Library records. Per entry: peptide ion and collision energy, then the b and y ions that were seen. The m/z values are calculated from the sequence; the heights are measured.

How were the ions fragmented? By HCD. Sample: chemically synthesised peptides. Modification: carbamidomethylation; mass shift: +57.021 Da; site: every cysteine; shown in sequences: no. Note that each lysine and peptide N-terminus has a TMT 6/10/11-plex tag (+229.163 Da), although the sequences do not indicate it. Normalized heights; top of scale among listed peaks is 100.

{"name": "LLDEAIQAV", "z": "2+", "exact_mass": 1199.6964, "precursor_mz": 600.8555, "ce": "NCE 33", "ions": [[118.086,10,"y1"],[189.123,14,"y2"],[317.182,5,"y3"],[343.254,2,"b1"],[456.338,5,"b2"],[571.365,8,"b3"],[700.408,25,"b4"],[771.445,100,"b5"],[884.529,35,"b6"],[1012.588,9,"b7"]]}

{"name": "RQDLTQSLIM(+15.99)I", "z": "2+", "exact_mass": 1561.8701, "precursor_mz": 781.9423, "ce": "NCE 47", "ions": [[132.102,5,"y1"],[279.137,27,"y2"],[386.271,28,"b1"],[392.221,4,"y3"],[422.248,34,"b5^2"],[486.277,100,"b6^2"],[514.330,9,"b2"],[529.793,66,"b7^2"],[586.335,9,"b8^2"],[629.357,70,"b3"],[742.441,11,"b4"],[843.489,20,"b5"],[971.547,19,"b6"],[1058.579,27,"b7"],[1171.663,7,"b8"]]}

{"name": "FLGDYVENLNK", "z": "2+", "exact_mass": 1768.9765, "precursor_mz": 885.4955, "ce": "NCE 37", "ions": [[376.276,37,"y1"],[377.239,73,"b1"],[473.282,7,"y6^2"],[490.319,65,"y2"],[547.344,12,"b3"],[603.403,19,"y3"],[662.371,100,"b4"],[717.446,26,"y4"],[825.434,34,"b5"],[846.488,23,"y5"],[924.503,22,"b6"],[945.557,11,"y6"],[1053.545,19,"b7"],[1108.620,18,"y7"],[1167.588,18,"b8"],[1223.647,3,"y8"],[1280.672,19,"b9"],[1393.752,8,"y10"],[1394.715,10,"b10"]]}

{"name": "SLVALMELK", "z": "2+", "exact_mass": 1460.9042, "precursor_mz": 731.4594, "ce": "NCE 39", "ions": [[317.202,77,"b1"],[376.276,76,"y1"],[430.286,100,"b2"],[489.360,62,"y2"],[529.355,100,"b3"],[600.392,99,"b4"],[618.402,38,"y3"],[713.476,68,"b5"],[749.443,52,"y4"],[844.516,25,"b6"],[862.527,34,"y5"],[933.564,48,"y6"],[973.559,34,"b7"],[1032.632,21,"y7"],[1086.643,9,"b8"],[1145.717,9,"y8"]]}

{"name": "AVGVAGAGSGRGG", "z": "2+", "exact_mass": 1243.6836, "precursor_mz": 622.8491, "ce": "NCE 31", "ions": [[133.061,3,"y2"],[289.162,3,"y3"],[301.207,100,"b1"],[346.183,5,"y4"],[400.276,73,"b2"],[433.215,3,"y5"],[457.297,25,"b3"],[490.237,9,"y6"],[556.366,47,"b4"],[556.822,94,"b11^2"],[561.274,5,"y7"],[585.333,12,"b12^2"],[618.295,25,"y8"],[627.403,34,"b5"],[684.424,15,"b6"],[689.333,32,"y9"],[755.461,19,"b7"],[788.401,8,"y10"],[812.483,10,"b8"],[845.422,44,"y11"],[899.515,7,"b9"],[944.491,36,"y12"],[956.536,4,"b10"]]}

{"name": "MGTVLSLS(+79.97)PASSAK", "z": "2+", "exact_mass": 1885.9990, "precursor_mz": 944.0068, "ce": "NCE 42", "ions": [[361.211,31,"b1"],[376.276,71,"y1"],[418.232,31,"b2"],[447.313,29,"y2"],[519.280,100,"b3"],[534.345,26,"y3"],[618.348,86,"b4"],[621.377,34,"y4"],[692.414,7,"y5"],[731.432,57,"b5"],[789.467,64,"y6"],[818.464,37,"b6"],[931.548,7,"b7"]]}

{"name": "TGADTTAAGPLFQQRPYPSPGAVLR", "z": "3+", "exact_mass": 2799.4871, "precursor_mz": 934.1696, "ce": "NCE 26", "ions": [[175.119,29,"y1"],[331.218,14,"b1"],[459.276,7,"b3"],[574.303,64,"b4"],[776.399,7,"b6"],[796.468,14,"y8"],[847.436,14,"b7"],[872.963,29,"b15^2"],[913.507,14,"y16^2"],[918.473,21,"b8"],[942.018,21,"y17^2"],[975.494,14,"b9"],[977.536,14,"y18^2"],[1003.021,14,"b17^2"],[1013.055,14,"y19^2"],[1056.584,29,"y10"],[1063.579,7,"y20^2"],[1095.063,14,"b19^2"],[1114.103,100,"y21^2"],[1171.616,14,"y22^2"],[1172.100,14,"b21^2"],[1207.619,14,"b22^2"],[1235.646,29,"y24^2"],[1257.153,14,"b23^2"],[1313.695,29,"b24^2"]]}

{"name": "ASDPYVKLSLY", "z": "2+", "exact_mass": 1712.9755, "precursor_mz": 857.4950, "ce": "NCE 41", "ions": [[301.207,15,"b1"],[388.239,11,"b2"],[503.266,100,"b3"],[600.319,7,"b4"],[610.358,11,"b7^2"],[666.900,4,"b8^2"],[710.416,3,"b9^2"],[763.382,19,"b5"],[852.539,8,"y5"],[862.451,11,"b6"],[951.608,3,"y6"],[1114.671,1,"y7"],[1211.724,7,"y8"]]}

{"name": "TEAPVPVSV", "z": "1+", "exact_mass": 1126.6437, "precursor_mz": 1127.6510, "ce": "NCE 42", "ions": [[205.118,5,"y2"],[304.187,1,"y3"],[331.218,36,"b1"],[401.239,4,"y4"],[460.260,100,"b2"],[531.298,56,"b3"],[628.350,25,"b4"],[727.419,7,"b5"]]}

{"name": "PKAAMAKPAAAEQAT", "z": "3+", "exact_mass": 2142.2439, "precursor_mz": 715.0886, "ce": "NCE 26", "ions": [[120.066,7,"y1"],[191.103,13,"y2"],[319.161,7,"y3"],[342.744,3,"b2^2"],[378.263,7,"b3^2"],[413.781,13,"b4^2"],[479.301,10,"b5^2"],[514.820,10,"b6^2"],[693.449,100,"b7^2"],[758.368,23,"y8"],[777.494,10,"b9^2"],[813.012,23,"b10^2"],[848.531,23,"b11^2"],[913.052,43,"b12^2"],[977.082,30,"b13^2"],[1012.600,10,"b14^2"]]}

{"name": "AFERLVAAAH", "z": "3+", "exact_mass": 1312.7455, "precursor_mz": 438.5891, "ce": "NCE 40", "ions": [[156.077,100,"y1"],[227.114,9,"y2"],[301.207,12,"b1"],[367.213,19,"b4^2"],[369.188,5,"y4"],[423.755,8,"b5^2"],[448.276,13,"b2"],[473.290,19,"b6^2"],[508.808,33,"b7^2"],[544.327,27,"b8^2"],[577.318,10,"b3"],[1087.646,3,"b8"]]}

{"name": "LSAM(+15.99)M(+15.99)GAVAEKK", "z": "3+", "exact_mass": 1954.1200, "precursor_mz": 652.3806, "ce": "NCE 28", "ions": [[343.254,100,"b1"],[367.270,82,"y2^2"],[376.276,49,"y1"],[430.286,28,"b2"],[431.792,31,"y3^2"],[467.310,64,"y4^2"],[501.323,31,"b3"],[516.845,31,"y5^2"],[552.363,15,"y6^2"],[580.874,51,"y7^2"],[654.391,26,"y8^2"],[727.909,10,"y9^2"],[733.534,18,"y2"],[763.428,10,"y10^2"],[790.433,10,"b11^2"],[806.944,44,"y11^2"],[862.576,13,"y3"],[923.453,8,"b7"],[933.613,26,"y4"],[1032.682,13,"y5"]]}